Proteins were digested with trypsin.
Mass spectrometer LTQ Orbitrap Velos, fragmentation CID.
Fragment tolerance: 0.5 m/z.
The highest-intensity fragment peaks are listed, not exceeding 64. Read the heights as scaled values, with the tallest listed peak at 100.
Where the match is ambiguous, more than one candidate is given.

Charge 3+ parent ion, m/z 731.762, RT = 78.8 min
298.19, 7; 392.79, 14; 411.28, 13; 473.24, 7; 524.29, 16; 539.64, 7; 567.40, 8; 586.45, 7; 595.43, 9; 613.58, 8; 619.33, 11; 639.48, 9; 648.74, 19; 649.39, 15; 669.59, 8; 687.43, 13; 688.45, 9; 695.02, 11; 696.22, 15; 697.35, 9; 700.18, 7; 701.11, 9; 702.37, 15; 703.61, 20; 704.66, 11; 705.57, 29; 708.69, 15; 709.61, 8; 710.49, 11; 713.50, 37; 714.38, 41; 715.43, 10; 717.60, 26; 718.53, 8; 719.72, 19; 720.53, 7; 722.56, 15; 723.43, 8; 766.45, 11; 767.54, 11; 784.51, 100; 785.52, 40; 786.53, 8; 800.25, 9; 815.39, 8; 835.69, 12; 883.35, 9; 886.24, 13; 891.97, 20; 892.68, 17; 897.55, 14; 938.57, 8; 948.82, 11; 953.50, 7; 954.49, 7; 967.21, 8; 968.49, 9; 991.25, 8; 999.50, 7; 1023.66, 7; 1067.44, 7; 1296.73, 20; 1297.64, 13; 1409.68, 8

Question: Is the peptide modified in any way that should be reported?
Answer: No modifications to list.

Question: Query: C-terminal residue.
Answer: Lysine (K).

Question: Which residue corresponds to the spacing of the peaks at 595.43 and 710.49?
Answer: Here the gap is 115.06, a match for aspartate (D) with its residue mass of 115.03.

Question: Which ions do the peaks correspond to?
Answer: b3 298.19, y7^2 392.79, b4 411.28, y4 473.24, b5 524.29, a6 567.40, y5 586.45, b6 595.43, b12^2 613.58, y12-H2O^2 619.33, b13^2 648.74, y6 687.43, b14^2 705.57, b7 710.49, y7-H2O 766.45, y7 784.51, y7+i 785.52, y15^2 800.25, y16^2 835.69, y17^2 891.97, y8 897.55, b9 938.57, y18^2 948.82, b19^2 967.21, y9 968.49, b13 1296.73, b13+i 1297.64, b14 1409.68

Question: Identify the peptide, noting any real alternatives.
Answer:
#1 ALLIIADDITGEALPTLVLNK (99%)

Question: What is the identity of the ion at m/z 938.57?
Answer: The peak at m/z 938.57 comes from b9, that is, the first 9 residues (ALLIIADDI), charge 1+.